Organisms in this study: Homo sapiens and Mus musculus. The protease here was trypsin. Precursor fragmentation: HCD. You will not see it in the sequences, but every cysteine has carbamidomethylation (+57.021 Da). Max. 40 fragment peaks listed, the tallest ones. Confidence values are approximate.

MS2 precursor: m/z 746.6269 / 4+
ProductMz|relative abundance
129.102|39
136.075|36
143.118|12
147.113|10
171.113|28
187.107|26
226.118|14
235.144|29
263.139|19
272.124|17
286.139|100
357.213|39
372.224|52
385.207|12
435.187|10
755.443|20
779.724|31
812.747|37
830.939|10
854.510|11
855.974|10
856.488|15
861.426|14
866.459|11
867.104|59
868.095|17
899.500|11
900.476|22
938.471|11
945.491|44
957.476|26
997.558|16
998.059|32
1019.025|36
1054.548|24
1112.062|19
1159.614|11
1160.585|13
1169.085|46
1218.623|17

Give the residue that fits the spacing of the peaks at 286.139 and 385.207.
A gap of 99.068 fits valine (V), residue mass 99.068.

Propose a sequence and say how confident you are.
LGDVYVNDAFGTAHRAHSSMVGVNLPQK [0.99]

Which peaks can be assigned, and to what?
y(1)-H2O = 129.10; immonium Y = 136.08; a(2) = 143.12; y(1) = 147.11; b(2) = 171.11; int PQ = 226.12; int VY-CO = 235.14; int VY = 263.14; int GDV = 272.12; b(3) = 286.14; a(4) = 357.21; y(3) = 372.22; b(4) = 385.21; int GDVY = 435.19; y(7) = 755.44; y(22)+++ = 779.72; y(23)+++ = 812.75; y(15)++ = 830.94; y(8) = 854.51; y(16)++ = 866.46; y(24)+++ = 867.10; y(26)+++ = 938.47; y(18)++ = 945.49; y(27)+++ = 957.48; y(19)++ = 1019.03; y(20)++ = 1054.55; y(21)++ = 1112.06; y(11) = 1159.61; y(22)-NH3++ = 1160.59; y(22)++ = 1169.09; y(23)++ = 1218.62

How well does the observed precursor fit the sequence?
The error is +0.5 ppm, given a calculated m/z of 746.6265.

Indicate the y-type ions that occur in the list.
y1, y3, y7, y8, y11, y15, y16, y18, y19, y20, y21, y22, y23, y24, y26 and y27.

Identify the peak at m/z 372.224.
Identity of m/z 372.224: y(3) - the last 3 residues (PQK), charge 1+.

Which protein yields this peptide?
Phosphoglycerate kinase 1 (PGK1, P00558, Homo sapiens), residues 157 to 184; number of other genes with the same peptide: 1.